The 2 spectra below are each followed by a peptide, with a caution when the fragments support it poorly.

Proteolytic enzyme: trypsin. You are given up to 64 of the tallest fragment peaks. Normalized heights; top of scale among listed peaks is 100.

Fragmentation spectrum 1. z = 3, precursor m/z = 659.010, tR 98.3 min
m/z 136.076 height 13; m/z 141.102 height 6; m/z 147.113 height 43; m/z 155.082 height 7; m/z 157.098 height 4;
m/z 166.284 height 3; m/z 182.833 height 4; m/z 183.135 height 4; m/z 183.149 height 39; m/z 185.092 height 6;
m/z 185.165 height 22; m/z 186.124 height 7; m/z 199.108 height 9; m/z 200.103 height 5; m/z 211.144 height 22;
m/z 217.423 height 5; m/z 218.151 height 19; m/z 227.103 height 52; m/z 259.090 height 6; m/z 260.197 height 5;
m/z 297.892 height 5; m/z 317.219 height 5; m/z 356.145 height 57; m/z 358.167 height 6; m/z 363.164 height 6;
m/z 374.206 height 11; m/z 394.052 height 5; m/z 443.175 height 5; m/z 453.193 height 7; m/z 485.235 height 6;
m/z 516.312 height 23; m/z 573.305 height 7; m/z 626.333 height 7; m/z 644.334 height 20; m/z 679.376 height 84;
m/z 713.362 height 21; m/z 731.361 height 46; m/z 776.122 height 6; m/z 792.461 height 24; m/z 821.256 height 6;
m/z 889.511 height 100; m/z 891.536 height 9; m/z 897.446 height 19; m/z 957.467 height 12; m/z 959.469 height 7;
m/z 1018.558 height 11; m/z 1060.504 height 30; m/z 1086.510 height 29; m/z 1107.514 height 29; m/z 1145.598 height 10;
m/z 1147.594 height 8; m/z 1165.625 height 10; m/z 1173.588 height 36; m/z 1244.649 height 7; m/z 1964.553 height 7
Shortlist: {"[Carbamidomethyl]-KTGQATSPEEPIYAQVAK": "moderate, 75%", "K[Carbamidomethyl]TGQATSPEEPIYAQVAK": "very weak, 15%"}
Localization is not certain.
Peak labels, taking the likeliest candidate: {"147.113": "y1", "218.151": "y2", "317.219": "y3", "516.312": "y5", "679.376": "y6", "792.461": "y7", "889.511": "y8", "1018.558": "y9", "1147.594": "y10", "1244.649": "y11", "186.124": "b1", "644.334": "b6", "731.361": "b7", "957.467": "b9", "1086.510": "b10", "626.333": "b6-18", "713.362": "b7-18", "157.098": "internal SP-28", "183.149": "internal PI-28", "185.092": "internal SP", "199.108": "internal PE-28", "200.103": "internal QA", "211.144": "internal PI", "227.103": "internal PE", "356.145": "internal PEE", "363.164": "internal YAQ", "374.206": "internal PIY", "443.175": "internal SPEE", "573.305": "internal PIYAQ", "136.076": "imm. Y"}

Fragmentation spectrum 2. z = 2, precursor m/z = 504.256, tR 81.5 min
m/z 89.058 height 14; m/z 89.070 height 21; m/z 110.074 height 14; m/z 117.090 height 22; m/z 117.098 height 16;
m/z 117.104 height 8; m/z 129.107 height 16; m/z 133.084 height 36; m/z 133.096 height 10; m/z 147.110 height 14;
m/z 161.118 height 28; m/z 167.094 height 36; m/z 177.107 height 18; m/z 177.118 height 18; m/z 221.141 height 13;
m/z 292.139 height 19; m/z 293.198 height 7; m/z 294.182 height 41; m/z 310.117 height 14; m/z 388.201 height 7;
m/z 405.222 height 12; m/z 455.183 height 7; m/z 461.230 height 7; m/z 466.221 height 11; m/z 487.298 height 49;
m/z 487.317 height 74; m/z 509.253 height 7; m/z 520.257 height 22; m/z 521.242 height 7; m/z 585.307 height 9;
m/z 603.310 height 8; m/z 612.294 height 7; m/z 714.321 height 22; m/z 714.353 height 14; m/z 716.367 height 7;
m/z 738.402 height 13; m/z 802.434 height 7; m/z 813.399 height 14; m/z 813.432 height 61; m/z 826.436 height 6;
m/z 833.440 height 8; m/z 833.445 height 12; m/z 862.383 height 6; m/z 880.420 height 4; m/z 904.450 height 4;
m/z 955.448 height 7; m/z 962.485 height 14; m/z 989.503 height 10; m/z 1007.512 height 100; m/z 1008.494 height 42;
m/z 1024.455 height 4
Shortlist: {"H[Carbamidomethyl]PIHGDFK": "moderate, 80%", "[Carbamidomethyl]-HPIHGDFK": "very weak, 10%"}
Localization is not certain.
Peak labels, taking the likeliest candidate: {"147.110": "y1", "294.182": "y2", "466.221": "y4", "716.367": "y6", "813.432": "y7", "292.139": "b2", "405.222": "b3", "714.321": "b6", "167.094": "a1", "110.074": "imm. H"}